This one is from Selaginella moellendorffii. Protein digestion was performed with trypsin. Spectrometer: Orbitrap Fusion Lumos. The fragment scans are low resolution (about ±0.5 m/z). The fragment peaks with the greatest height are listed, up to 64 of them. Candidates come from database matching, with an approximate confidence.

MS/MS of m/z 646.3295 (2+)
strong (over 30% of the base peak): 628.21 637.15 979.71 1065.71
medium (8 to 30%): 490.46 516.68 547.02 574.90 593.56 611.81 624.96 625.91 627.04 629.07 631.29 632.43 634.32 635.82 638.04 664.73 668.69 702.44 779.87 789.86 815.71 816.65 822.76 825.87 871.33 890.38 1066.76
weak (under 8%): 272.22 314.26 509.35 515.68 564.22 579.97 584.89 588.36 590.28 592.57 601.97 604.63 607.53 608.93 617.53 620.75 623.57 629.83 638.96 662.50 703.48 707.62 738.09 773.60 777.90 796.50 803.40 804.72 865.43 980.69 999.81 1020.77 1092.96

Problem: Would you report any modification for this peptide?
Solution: Nope.

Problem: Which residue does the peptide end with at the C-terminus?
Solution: Arginine, written R.

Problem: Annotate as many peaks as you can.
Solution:
272.22,y2
314.26,b3
516.68,y4
637.15,p-H2O++
702.44,y6
703.48,y6 isotope
815.71,y7
816.65,y7 isotope
1020.77,b9
1065.71,y9
1066.76,y9 isotope

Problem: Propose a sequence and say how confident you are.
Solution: ILSYLDADEPR
Reliability: 95%
Not ruled out: none in contention

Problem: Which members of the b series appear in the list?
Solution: b3 and b9.